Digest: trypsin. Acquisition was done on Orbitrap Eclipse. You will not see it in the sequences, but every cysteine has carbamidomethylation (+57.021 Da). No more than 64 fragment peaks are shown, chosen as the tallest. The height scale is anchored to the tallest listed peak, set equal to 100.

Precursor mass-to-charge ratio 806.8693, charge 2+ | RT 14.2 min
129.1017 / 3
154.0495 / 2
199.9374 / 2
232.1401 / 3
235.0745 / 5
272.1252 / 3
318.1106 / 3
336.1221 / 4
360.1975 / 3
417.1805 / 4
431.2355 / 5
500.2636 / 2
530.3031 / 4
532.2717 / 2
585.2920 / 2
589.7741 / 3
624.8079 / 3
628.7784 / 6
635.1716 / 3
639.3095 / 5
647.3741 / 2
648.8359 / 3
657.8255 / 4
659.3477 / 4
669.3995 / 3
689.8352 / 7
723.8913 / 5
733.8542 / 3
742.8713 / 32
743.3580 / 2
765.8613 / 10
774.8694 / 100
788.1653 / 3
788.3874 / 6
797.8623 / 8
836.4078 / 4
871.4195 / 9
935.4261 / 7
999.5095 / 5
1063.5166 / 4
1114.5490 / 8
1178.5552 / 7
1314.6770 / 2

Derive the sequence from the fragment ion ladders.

Precursor record: m/z 806.8693 | charge 2+ | neutral mass 1611.724 Da.

y ladder, starting at 19.018 for water plus a proton, read from the C-terminus:
y2 232.1401: +213.1223 = a gap (could be G + R, or N + V, in either order)
y3 360.1975: +128.0574 = Q
y4 431.2355: +71.0380 = A
y5 530.3031: +99.0676 = V
y6 659.3477: +129.0446 = E
y7 788.3874: +129.0397 = E
y8 935.4261: +147.0387 = M(+15.99)
y9 1063.5166: +128.0905 = K
y10 1178.5552: +115.0386 = D
Between the last y ion and the whole peptide (MH+): 434.18 = a gap of unknown composition

The b-ion series, read from the N-terminus, with a start of 1.007 (one proton):
b2 235.0745: +234.0672 = a gap (could be M(+15.99) + S, in either order)
b3 336.1221: +101.0476 = T

The complement of y 1178.5552 lies 99.06 from b 336.1221: V

These singly charged ions give only part of the sequence: <234.0672>TVDKM(+15.99)EEVAQ<213.1223>.

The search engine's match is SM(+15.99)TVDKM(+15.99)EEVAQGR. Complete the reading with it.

- SM(+15.99): calculated 234.067, observed 234.0672
- GR: calculated 213.123, observed 213.1223
Peptide mass: 1611.723 Da (calculated).

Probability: 99%
What each peak is: 232.1401 (y2 +GR); 360.1975 (y3 +Q); 431.2355 (y4 +A); 530.3031 (y5 +V); 659.3477 (y6 +E); 788.3874 (y7 +E); 935.4261 (y8 +M(+15.99)); 1063.5166 (y9 +K); 1178.5552 (y10 +D); 589.7741 (y10^2+); 639.3095 (y11^2+ +V); 689.8352 (y12^2+ +T); 235.0745 (b2 +SM(+15.99)); 336.1221 (b3 +T); 871.4195 (y8-CH4SO); 1114.5490 (y10-CH4SO); 272.1252 (b3-CH4SO); 318.1106 (b3-H2O); 417.1805 (b4-H2O); 774.8694 (p-CH4SO^2+); 797.8623 (p-H2O^2+)